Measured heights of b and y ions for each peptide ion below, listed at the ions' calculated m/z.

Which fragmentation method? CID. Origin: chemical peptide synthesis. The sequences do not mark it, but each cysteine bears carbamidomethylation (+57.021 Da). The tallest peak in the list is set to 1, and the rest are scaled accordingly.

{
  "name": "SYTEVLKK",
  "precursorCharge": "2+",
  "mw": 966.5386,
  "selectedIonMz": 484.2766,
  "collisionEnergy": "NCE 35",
  "mz_array": [147.113,244.184,251.103,275.208,352.150,359.229,388.292,411.224,440.761,481.193,487.360,580.261,616.403,693.345,717.451,821.440,880.514],
  "intensity_array": [0.035,0.003,0.149,0.040,0.055,0.094,0.073,0.008,0.116,0.001,0.021,0.045,0.190,0.043,1.000,0.023,0.008],
  "annotation": ["y1","y4++","b2","y2","b3","y6++","y3","b7++","y7++","b4","y4","b5","y5","b6","y6","b7","y7"]
}

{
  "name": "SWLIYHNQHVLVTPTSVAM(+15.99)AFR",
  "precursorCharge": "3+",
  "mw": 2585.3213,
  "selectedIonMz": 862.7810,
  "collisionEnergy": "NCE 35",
  "mz_array": [274.119,306.152,322.187,387.203,393.224,399.202,498.253,500.287,521.759,540.260,590.288,598.311,611.297,639.823,663.350,696.365,704.387,710.365,745.899,772.916,796.423,797.397,800.409,836.946,844.949,895.473,898.445,914.452,962.497,988.523,995.498,1024.042,1042.510,1044.028,1096.546,1097.559,1179.569,1195.614,1206.612,1278.638,1308.698,1391.722,1407.766,1490.790],
  "intensity_array": [0.018,0.010,0.016,0.112,0.020,0.050,0.142,0.061,0.037,0.095,0.373,0.043,0.078,0.366,0.073,0.893,0.115,0.090,1.000,0.245,0.847,0.331,0.109,0.167,0.240,0.110,0.112,0.083,0.098,0.081,0.840,0.026,0.114,0.202,0.429,0.316,0.117,0.253,0.120,0.067,0.203,0.035,0.045,0.046],
  "annotation": ["b2","y5++","y2","b3","y3","y7++","y9++","b4","b8++","y4","b9++","y11++","y5","b10++","b5","b11++","y13++","y6","b12++","y14++","b13++","y7","b6","y15++","b14++","b15++","y8","b7","y17++","b17++","y9","b18++","b8","y18++","y10","b19++","b9","y11","b21++","b10","y12","b11","y13","b12"]
}

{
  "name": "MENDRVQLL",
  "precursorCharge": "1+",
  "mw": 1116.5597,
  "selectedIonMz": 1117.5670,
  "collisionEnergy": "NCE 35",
  "mz_array": [373.245,375.133,490.160,628.414,646.261,743.441,745.330,857.484,873.388,986.472,986.527],
  "intensity_array": [0.018,0.003,0.047,1.000,0.250,0.074,0.075,0.662,0.167,0.387,0.387],
  "annotation": ["y3","b3","b4","y5","b5","y6","b6","y7","b7","b8","y8"]
}

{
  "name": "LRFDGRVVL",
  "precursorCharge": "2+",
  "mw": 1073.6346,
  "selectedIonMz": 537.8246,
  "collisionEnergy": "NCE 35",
  "mz_array": [231.170,270.192,272.184,295.158,330.239,373.209,403.232,417.261,422.743,472.277,481.283,486.340,532.288,543.361,589.309,658.388,745.410,805.457,844.479,943.547,961.558],
  "intensity_array": [0.018,0.068,0.001,0.004,0.005,0.246,0.005,0.020,0.102,0.170,1.000,0.010,0.210,0.409,0.015,0.046,0.005,0.185,0.003,0.006,0.001],
  "annotation": ["y2","b2","y5++","b5++","y3","b6++","y7++","b3","b7++","b8++","y8++","y4","b4","y5","b5","y6","b6","y7","b7","b8","y8"]
}

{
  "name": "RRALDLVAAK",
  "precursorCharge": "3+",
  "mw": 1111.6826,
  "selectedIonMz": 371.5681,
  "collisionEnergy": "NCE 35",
  "mz_array": [147.113,157.108,192.627,194.631,218.150,249.169,251.173,289.187,306.682,308.687,313.210,363.224,365.229,384.247,388.255,412.759,448.277,478.798,483.796,497.331,501.340,612.358,616.366,725.442,729.451,800.488,824.510,895.547],
  "intensity_array": [0.142,0.020,0.007,0.003,0.047,0.009,0.006,0.048,0.540,0.003,0.004,0.103,0.237,0.003,0.035,0.293,0.750,0.011,1.000,0.005,0.169,0.007,0.010,0.003,0.003,0.003,0.003,0.002],
  "annotation": ["y1","b2++","b3++","y4++","y2","b4++","y5++","y3","b5++","y6++","b2","b6++","y7++","b3","y4","b7++","b8++","y9++","b9++","b4","y5","b5","y6","b6","y7","y8","b7","b8"]
}

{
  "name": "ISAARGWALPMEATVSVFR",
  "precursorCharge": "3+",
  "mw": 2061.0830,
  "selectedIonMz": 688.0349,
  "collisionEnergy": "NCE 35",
  "mz_array": [201.123,211.132,250.153,272.160,304.182,322.187,343.198,371.703,390.224,407.222,421.256,454.745,463.764,499.299,508.288,512.290,520.266,556.320,568.792,577.811,607.356,625.334,642.332,660.853,677.850,708.404,728.374,742.399,753.892,779.441,782.403,813.437,821.424,860.454,908.484,926.521,931.491,975.007,1023.573,1039.524,1136.577,1154.614,1249.661,1283.656,1320.698,1354.694,1455.741],
  "intensity_array": [0.006,0.001,0.001,0.006,0.002,0.046,0.002,0.004,0.003,0.023,0.103,0.031,0.131,0.015,0.299,0.069,0.006,0.006,1.000,0.077,0.192,0.103,0.197,0.049,0.172,0.202,0.158,0.036,0.002,0.180,0.010,0.177,0.129,0.013,0.119,0.646,0.063,0.020,0.002,0.035,0.174,0.016,0.003,0.002,0.004,0.003,0.001],
  "annotation": ["b2","y3++","b5++","b3","y5++","y2","b4","b7++","y7++","b8++","y3","y8++","b9++","b5","y4","b10++","y9++","b6","y10++","b11++","y5","y11++","b12++","y12++","b13++","y6","b14++","b7","y13++","y7","y14++","b8","b16++","y15++","y8","b9","y17++","y18++","b10","y9","y10","b11","y11","b12","y12","b13","b14"]
}

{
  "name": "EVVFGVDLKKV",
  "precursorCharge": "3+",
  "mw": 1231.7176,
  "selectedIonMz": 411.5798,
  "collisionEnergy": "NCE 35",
  "mz_array": [118.086,187.642,229.118,244.184,246.181,301.697,328.187,351.231,374.276,379.742,453.276,475.255,487.360,494.279,502.811,532.277,552.345,602.387,631.345,746.372,758.477,905.545],
  "intensity_array": [0.001,0.001,0.009,0.018,0.001,0.088,0.001,0.042,0.001,1.000,0.818,0.001,0.002,0.001,0.243,0.001,0.002,0.002,0.001,0.001,0.001,0.001],
  "annotation": ["y1","y3++","b2","y4++","y2","y5++","b3","y6++","y3","y7++","y8++","b4","y4","b9++","y9++","b5","y10++","y5","b6","b7","y7","y8"]
}

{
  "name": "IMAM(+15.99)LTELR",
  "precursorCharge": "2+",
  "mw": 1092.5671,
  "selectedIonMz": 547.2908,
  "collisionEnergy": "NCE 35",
  "mz_array": [175.119,245.132,288.203,316.169,316.192,389.710,417.246,425.229,463.204,490.749,518.293,576.288,631.377,677.336,778.413,806.379,849.450,919.463,980.490],
  "intensity_array": [0.023,0.168,0.153,0.054,0.054,0.015,0.135,0.257,0.098,0.179,0.245,0.080,0.158,0.048,0.147,0.081,1.000,0.039,0.074],
  "annotation": ["y1","b2","y2","b3","y5++","y6++","y3","y7++","b4","y8++","y4","b5","y5","b6","y6","b7","y7","b8","y8"]
}

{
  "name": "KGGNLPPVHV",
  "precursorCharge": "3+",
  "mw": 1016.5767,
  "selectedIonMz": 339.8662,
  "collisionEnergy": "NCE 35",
  "mz_array": [118.086,122.076,128.076,179.098,186.124,226.137,235.640,243.145,255.145,274.663,284.166,331.205,332.692,354.214,357.188,382.227,388.227,445.248,450.756,451.266,470.272,548.319,567.325,763.446],
  "intensity_array": [0.010,0.001,0.001,0.002,0.002,0.008,0.055,0.009,0.026,1.000,0.208,0.231,0.005,0.012,0.289,0.002,0.003,0.008,0.011,0.635,0.670,0.408,0.005,0.001],
  "annotation": ["y1","b3++","y2++","b4++","b2","y4++","b5++","b3","y2","y5++","b6++","y6++","b7++","y3","b4","b8++","y7++","y9++","b9++","y4","b5","y5","b6","b8"]
}

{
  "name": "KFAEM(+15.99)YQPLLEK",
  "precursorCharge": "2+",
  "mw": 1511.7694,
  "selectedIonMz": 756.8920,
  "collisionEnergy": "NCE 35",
  "mz_array": [276.155,276.171,347.208,389.239,476.250,502.324,506.234,519.270,562.776,583.792,599.376,619.310,619.318,623.286,683.839,692.844,727.435,786.349,890.498,914.408,1011.460,1037.534,1124.544,1166.576,1237.613,1237.629,1366.671,1384.682],
  "intensity_array": [0.200,0.200,0.034,0.198,0.111,0.038,0.082,0.028,0.039,0.020,1.000,0.084,0.084,0.048,0.091,0.323,0.138,0.172,0.245,0.593,0.015,0.381,0.368,0.164,0.914,0.914,0.308,0.377],
  "annotation": ["y2","b2","b3","y3","b4","y4","b8++","y8++","b9++","y9++","y5","y10++","b10++","b5","b11++","y11++","y6","b6","y7","b7","b8","y8","b9","y9","y10","b10","b11","y11"]
}

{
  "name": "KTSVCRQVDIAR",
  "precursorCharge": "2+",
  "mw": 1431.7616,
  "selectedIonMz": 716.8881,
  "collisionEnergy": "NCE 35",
  "mz_array": [230.150,246.156,317.182,351.201,359.240,416.250,429.251,430.724,474.267,480.258,509.267,537.772,558.801,573.336,576.281,594.314,602.317,629.832,652.841,701.394,732.382,857.495,860.441,959.509,1017.526,1074.536,1187.620,1203.626,1258.657],
  "intensity_array": [0.002,0.014,0.004,0.004,0.664,0.008,0.003,0.005,0.039,0.010,0.011,0.039,0.030,0.031,0.010,0.043,0.053,0.051,0.060,0.104,0.031,0.005,0.013,0.043,0.005,1.000,0.048,0.005,0.115],
  "annotation": ["b2","y2","b3","y6++","y3","b4","y7++","b7++","y4","b8++","y8++","b9++","y9++","y5","b5","b10++","y10++","b11++","y11++","y6","b6","y7","b7","b8","y8","b9","b10","y10","b11"]
}